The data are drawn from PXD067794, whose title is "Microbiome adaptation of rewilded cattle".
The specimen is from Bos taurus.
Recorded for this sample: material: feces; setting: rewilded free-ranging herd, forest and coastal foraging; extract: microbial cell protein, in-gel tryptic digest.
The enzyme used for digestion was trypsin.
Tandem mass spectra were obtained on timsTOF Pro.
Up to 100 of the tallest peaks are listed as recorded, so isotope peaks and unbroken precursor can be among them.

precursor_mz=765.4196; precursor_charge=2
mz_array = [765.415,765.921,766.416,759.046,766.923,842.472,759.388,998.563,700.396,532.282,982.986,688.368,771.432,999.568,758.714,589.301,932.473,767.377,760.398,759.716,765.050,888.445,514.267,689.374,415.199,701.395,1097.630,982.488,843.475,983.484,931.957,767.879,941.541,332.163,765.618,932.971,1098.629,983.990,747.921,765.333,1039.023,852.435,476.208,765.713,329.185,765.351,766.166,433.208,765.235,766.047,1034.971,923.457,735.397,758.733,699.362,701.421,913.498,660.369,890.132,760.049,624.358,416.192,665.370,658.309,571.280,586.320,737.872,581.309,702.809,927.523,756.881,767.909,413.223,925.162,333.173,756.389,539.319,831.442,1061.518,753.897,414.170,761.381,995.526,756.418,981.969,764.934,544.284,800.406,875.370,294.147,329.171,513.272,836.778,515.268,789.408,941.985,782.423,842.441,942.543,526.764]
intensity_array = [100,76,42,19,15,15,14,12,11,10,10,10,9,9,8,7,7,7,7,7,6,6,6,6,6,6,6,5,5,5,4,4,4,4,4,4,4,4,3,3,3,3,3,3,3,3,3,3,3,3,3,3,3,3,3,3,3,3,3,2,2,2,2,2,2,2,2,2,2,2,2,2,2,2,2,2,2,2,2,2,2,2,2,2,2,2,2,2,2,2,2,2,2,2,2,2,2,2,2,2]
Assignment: SPFTVGVAAPLDLSR
Conf.: near certain
Mods: none
Elemental formula: C69H112N18O21
Theoretical neutral mass: 1528.8249 Da
Precursor error: -0.2 ppm
Matched intensity: 64%
Bond coverage: 7 of 14
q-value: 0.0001
Taxon: Bos taurus
Precursor neutral mass: 1528.825 Da
Order taken from the database: S1-F3, P10-R15
Annotation: y6 700.40; y7 771.43; y8 842.47; y9 941.54; y10 998.56; y11 1097.63; b3 332.16; b4 433.21; b5 532.28; b6 589.30; b7 688.37; b8 759.39; y5-17 586.32; y8-17(2+) 413.22; b4-18 415.20; b5-18 514.27; b6-18 571.28; a7 660.37; precursor-18(2+) 756.42; precursor(2+) 765.42; b5-18 iso1 515.27; b7 iso1 689.37; y6 iso1 701.40; b8 iso1 760.40; precursor(2+) iso1 765.92; precursor(2+) iso2 766.42; precursor(2+) iso3 766.92; y8 iso1 843.48; y9 iso1 942.54; y10 iso1 999.57; y11 iso1 1098.63